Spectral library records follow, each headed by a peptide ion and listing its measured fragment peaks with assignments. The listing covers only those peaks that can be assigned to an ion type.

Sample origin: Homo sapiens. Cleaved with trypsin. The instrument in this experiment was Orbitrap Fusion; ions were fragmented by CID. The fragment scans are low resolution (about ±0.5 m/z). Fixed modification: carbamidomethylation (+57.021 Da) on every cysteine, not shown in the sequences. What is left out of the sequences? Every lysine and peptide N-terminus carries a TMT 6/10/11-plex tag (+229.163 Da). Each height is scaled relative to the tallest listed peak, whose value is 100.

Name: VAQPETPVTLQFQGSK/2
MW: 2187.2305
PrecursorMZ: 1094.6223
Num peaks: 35
329.2 12 b1
400.3 21 b2
500.3 15 a3
520.3 13 y3
528.4 71 b3
529.3 6 b3 isotope
648.4 10 y4
754.4 25 b5
795.5 20 y5
827.6 8 a6
837.6 14 b6-H2O
855.5 34 b6
906.4 8 y6-NH3
923.5 22 y6
1036.7 18 y7
1051.6 27 b8
1085.8 19 p-H2O++
1137.7 27 y8
1247.7 7 b10-H2O
1265.7 8 b10
1315.8 6 y10-H2O
1333.8 77 y10
1334.8 17 y10 isotope
1393.8 13 b11
1434.9 25 y11
1435.9 7 y11 isotope
1540.9 7 b12
1563.9 7 y12
1660.9 100 y13
1662.0 24 y13 isotope
1668.9 9 b13
1772.0 6 y14-NH3
1789.0 7 y14
1813.2 8 b15
1860.0 11 y15
Posterior probability: 99%

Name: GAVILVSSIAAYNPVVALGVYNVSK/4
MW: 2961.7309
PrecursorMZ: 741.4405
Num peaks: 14
376.3 31 y1
463.3 58 y2
464.3 9 y2 isotope
562.4 13 y3
571.0 100 b10++
676.5 14 y4
782.5 9 b6
795.2 9 y13++
839.5 11 y5
876.7 75 y14++
892.6 6 b16++
947.8 64 y16++
956.5 6 b8
995.6 7 y7
Posterior probability: 99%